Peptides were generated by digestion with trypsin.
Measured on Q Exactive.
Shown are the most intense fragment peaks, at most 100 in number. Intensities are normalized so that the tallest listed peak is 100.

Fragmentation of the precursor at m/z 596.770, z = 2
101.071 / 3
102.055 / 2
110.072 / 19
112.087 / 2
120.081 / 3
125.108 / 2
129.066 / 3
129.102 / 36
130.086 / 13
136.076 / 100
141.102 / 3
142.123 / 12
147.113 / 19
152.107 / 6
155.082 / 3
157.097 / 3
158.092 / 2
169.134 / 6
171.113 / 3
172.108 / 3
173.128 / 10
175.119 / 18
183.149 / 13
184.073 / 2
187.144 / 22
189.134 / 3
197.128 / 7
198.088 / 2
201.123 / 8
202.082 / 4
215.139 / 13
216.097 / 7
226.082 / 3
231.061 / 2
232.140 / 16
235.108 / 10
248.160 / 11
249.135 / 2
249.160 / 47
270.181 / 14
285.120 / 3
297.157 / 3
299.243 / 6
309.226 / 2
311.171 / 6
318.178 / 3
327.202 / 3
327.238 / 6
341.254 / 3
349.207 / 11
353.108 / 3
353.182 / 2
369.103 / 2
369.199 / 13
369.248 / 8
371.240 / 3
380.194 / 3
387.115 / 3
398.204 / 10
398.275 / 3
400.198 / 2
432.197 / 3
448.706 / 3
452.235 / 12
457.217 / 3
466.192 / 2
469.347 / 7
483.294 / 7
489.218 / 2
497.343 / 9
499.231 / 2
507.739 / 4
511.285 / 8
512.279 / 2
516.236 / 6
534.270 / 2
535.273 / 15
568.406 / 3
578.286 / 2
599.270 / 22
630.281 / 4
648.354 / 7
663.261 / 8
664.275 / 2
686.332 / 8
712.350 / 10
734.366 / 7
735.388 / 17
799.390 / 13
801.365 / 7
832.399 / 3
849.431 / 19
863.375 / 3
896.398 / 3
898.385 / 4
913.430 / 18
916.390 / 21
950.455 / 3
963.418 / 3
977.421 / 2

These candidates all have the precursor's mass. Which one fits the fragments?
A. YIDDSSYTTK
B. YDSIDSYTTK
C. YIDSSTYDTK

A, peptide YIDDSSYTTK. The counts of b and y ions that match are 7 for A, 4 for B and 4 for C.

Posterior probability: 99%
Ions assigned:
y1-H2O	129.10
y1-NH3	130.09
imm Y	136.08
y1	147.11
y2	248.16
a2	249.16
y3	349.21
y4	512.28
b6-H2O	663.26
y6	686.33
y7	801.37
y8-H2O	898.39
y8	916.39